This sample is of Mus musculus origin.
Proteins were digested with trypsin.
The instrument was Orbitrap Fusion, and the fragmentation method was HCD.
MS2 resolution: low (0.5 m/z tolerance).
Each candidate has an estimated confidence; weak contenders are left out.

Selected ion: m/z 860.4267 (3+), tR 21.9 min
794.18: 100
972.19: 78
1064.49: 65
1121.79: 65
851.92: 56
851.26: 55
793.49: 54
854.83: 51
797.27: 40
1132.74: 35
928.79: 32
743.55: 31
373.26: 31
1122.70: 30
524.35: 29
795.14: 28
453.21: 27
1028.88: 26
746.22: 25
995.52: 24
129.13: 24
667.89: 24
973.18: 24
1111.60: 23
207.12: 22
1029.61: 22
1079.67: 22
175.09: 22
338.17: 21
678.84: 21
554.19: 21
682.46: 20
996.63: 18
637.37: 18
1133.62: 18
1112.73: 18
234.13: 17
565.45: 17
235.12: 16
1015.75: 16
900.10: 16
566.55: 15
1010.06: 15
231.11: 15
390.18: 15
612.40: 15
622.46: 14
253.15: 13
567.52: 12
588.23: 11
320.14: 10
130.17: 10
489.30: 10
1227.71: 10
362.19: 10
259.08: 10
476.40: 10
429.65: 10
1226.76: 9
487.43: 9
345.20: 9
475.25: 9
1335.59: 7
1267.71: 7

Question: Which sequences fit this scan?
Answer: SLHDALSGHTSNNIHEAIKYSER, near certain

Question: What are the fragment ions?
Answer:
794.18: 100 [y21+++]
972.19: 78 [y17++]
1064.49: 65 [y19++]
1121.79: 65 [y20++]
851.92: 56 [n/a]
851.26: 55 [n/a]
793.49: 54 [n/a]
854.83: 51 [precursor-H2O+++]
797.27: 40 [n/a]
1132.74: 35 [y9]
928.79: 32 [y16++]
743.55: 31 [n/a]
373.26: 31 [n/a]
1122.70: 30 [n/a]
524.35: 29 [b5]
795.14: 28 [n/a]
453.21: 27 [b4]
1028.88: 26 [y18++]
746.22: 25 [n/a]
995.52: 24 [y8]
129.13: 24 [n/a]
667.89: 24 [b13++]
973.18: 24 [n/a]
1111.60: 23 [n/a]
207.12: 22 [n/a]
1029.61: 22 [n/a]
1079.67: 22 [n/a]
175.09: 22 [y1]
338.17: 21 [b3]
678.84: 21 [n/a]
554.19: 21 [y4]
682.46: 20 [y5]
996.63: 18 [y8 13C]
637.37: 18 [b6]
1133.62: 18 [y9 13C]
1112.73: 18 [n/a]
234.13: 17 [n/a]
565.45: 17 [n/a]
235.12: 16 [n/a]
1015.75: 16 [n/a]
900.10: 16 [y15++]
566.55: 15 [n/a]
1010.06: 15 [n/a]
231.11: 15 [n/a]
390.18: 15 [n/a]
612.40: 15 [n/a]
622.46: 14 [n/a]
253.15: 13 [n/a]
567.52: 12 [n/a]
588.23: 11 [n/a]
320.14: 10 [b3-H2O]
130.17: 10 [n/a]
489.30: 10 [n/a]
1227.71: 10 [y10-H2O]
362.19: 10 [n/a]
259.08: 10 [n/a]
476.40: 10 [n/a]
429.65: 10 [n/a]
1226.76: 9 [n/a]
487.43: 9 [n/a]
345.20: 9 [n/a]
475.25: 9 [n/a]
1335.59: 7 [n/a]
1267.71: 7 [n/a]

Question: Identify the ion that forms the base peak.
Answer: m/z 794.18 is assigned as y21+++, that is, the last 21 residues (HDALSGHTSNNIHEAIKYSER), charge 3+.

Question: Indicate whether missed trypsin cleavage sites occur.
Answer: 1, C-terminal to K19.

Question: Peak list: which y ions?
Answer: y1, y4, y5, y8, y9, y15, y16, y17, y18, y19, y20 and y21.